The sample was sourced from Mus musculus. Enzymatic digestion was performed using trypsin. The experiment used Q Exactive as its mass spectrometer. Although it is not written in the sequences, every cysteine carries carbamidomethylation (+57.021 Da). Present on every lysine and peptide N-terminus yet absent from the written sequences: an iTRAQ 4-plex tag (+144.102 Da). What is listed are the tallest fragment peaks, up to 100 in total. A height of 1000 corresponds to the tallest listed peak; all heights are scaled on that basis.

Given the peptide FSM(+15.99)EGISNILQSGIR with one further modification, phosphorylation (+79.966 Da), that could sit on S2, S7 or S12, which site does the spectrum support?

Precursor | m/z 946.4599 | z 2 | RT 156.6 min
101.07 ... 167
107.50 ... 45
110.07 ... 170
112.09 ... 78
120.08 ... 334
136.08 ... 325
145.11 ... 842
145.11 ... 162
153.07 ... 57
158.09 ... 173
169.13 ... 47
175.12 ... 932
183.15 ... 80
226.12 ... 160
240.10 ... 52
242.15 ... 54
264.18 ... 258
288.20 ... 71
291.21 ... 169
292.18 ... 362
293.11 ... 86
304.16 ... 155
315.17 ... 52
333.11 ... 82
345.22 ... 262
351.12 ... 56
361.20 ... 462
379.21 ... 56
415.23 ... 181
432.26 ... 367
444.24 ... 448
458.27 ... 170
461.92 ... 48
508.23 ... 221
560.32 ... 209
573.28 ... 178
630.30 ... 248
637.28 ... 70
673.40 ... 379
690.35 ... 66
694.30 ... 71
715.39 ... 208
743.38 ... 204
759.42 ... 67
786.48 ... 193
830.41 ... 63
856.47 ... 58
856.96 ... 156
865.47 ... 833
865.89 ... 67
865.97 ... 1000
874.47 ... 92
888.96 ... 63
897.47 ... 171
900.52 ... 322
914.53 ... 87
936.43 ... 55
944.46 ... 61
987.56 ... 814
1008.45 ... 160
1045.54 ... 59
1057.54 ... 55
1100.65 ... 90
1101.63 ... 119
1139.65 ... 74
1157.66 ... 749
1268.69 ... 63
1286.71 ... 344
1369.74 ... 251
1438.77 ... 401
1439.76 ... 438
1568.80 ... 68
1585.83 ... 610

With the modification at S2, the peptide reads FS(+79.97)M(+15.99)EGISNILQSGIR. The modification must be on S2, not on S7, to fit y9 at 987.56, y11 at 1157.66 and y12 at 1286.71. y6 at 673.40, y9 at 987.56 and y11 at 1157.66: consistent with S2, not with S12.

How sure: high
Peak labels:
m/z 175.12: y1 +R
m/z 288.20: y2 +I
m/z 345.22: y3 +G
m/z 432.26: y4 +S
m/z 560.32: y5 +Q
m/z 673.40: y6 +L
m/z 786.48: y7 +I
m/z 900.52: y8 +N
m/z 987.56: y9 +S
m/z 1100.65: y10 +I
m/z 1157.66: y11 +G
m/z 1286.71: y12 +E
m/z 292.18: b1 +F
m/z 158.09: y1-NH3
m/z 415.23: y4-NH3
m/z 1139.65: y11-H2O
m/z 1268.69: y12-H2O
m/z 1369.74: y13-CH4SO
m/z 361.20: b2-H3PO4
m/z 508.23: b3-H3PO4
m/z 637.28: b4-H3PO4
m/z 694.30: b5-H3PO4
m/z 1008.45: b8-H3PO4
m/z 264.18: a1
m/z 897.47: p-H3PO4 2+
m/z 242.15: int LQ
m/z 315.17: int ISN
m/z 101.07: Imm-Q
m/z 112.09: Imm-R-NH3
m/z 120.08: Imm-F
m/z 145.11: cleaved tag